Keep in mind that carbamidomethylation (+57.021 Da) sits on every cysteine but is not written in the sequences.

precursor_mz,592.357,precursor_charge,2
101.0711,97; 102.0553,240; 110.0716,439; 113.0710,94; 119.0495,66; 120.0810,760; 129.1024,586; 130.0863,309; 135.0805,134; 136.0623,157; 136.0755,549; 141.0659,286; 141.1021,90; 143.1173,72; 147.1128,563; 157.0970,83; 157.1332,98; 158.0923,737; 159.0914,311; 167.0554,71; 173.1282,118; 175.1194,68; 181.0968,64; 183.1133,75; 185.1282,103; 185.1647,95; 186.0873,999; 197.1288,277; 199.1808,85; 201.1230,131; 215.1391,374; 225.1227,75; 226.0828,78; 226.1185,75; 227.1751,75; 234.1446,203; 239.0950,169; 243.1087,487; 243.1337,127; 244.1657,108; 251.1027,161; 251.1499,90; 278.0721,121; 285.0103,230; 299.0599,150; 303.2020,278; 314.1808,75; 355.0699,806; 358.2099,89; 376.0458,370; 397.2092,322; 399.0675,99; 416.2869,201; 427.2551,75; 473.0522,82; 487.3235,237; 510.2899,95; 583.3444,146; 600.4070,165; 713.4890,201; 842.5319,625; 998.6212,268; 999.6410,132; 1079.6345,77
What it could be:
1) NAGVEIIAIGVK - confident, 99%
Mods: none; Molecular formula: C53H94N14O16; Share of listed intensity explained: 42%; Backbone bonds with an ion: 9 of 11; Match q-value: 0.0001; Protein: Solute carrier family 35 member C2 isoform X1 (slc35h1, A0AC58IIZ9); Protein positions: 702-713; Species: Danio rerio; Observed mass: 1182.699 Da; Order not fixed by the main ion series: N1-A2, G10-V11
Fragment matches: 186.0873 = b2; 158.0923 = a2; 842.5319 = y8; 129.1024 = y1-H2O; 147.1128 = y1; 243.1087 = b3; 130.0863 = y1-NH3; 303.2020 = y3; 998.6212 = y10; 102.0553 = E immonium; 487.3235 = y5; 416.2869 = y4; 713.4890 = y7; 600.4070 = y6; 583.3444 = precursor-H2O++; 226.0828 = b3-NH3; 427.2551 = internal-EIIA

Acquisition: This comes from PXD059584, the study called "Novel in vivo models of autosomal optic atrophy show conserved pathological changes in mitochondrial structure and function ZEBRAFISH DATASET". Taxon: Danio rerio. Recorded for this sample: material: larval heads. Digested with trypsin. Instrument for these spectra: Q Exactive. Fragments with a clear isotope pattern were recalculated as singly charged ions.